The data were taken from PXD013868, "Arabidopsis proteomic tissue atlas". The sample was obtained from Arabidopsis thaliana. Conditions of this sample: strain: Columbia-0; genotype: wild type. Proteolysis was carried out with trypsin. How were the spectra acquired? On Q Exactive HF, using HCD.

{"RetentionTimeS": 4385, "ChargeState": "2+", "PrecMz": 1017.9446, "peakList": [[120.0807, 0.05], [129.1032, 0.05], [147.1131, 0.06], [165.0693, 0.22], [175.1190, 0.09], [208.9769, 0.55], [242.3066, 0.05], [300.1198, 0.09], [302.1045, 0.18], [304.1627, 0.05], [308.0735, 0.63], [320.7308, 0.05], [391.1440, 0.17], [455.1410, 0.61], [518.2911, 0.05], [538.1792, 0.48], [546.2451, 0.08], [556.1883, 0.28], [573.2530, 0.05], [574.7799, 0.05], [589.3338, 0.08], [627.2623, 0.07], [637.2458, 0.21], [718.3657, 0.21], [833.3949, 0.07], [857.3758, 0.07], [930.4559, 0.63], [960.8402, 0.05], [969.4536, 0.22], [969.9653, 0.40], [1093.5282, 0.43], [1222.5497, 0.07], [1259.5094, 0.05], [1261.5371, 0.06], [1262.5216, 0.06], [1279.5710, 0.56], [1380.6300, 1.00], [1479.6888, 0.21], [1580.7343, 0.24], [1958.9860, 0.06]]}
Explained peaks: 175.12 = y(1)+ +R | 304.16 = y(2)+ +E | 518.29 = y(4)+ +TL | 589.33 = y(5)+ +A | 718.37 = y(6)+ +E | 833.39 = y(7)+ +D | 930.46 = y(8)+ +P | 1093.53 = y(9)+ +Y | 1222.55 = y(10)+ +E | 1279.57 = y(11)+ +G | 1380.63 = y(12)+ +T | 1479.69 = y(13)+ +V | 1580.73 = y(14)+ +T | 308.07 = b(2)+ +M(ox)C(cam) | 455.14 = b(3)+ +F | 556.19 = b(4)+ +T | 391.14 = b(3)-CH4SO+ | 538.18 = b(4)-H2O+ | 637.25 = b(5)-H2O+ | 120.08 = imm(F)
What it could be:
1. M(ox)C(cam)FTVTGEYPDEATLER, very high, 99%
Modifications: oxidation on M1 and carbamidomethylation on C2 | Molecular formula: C86H131N21O32S2 | Calculated mass: 2033.8710 Da | Matched intensity: 71% | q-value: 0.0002 | Precursor neutral mass: 2033.875 Da | Residues the ladder does not order: M1-C2, T14-L15